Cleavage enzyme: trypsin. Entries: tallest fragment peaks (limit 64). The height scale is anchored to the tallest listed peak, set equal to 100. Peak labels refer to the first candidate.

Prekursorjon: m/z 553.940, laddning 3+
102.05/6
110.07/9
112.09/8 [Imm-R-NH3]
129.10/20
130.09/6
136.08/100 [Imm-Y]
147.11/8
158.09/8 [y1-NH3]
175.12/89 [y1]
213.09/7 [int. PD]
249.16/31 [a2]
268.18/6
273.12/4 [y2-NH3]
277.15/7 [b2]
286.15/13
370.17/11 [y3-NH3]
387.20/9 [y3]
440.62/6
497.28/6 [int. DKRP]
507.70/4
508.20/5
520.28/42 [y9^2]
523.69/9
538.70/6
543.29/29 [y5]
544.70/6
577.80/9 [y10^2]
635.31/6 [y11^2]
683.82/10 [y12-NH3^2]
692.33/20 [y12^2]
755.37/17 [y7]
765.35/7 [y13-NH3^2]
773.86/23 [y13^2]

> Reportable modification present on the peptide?
None.

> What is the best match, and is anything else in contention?
IYNDDKRPDGVPDR (prob. 0.99)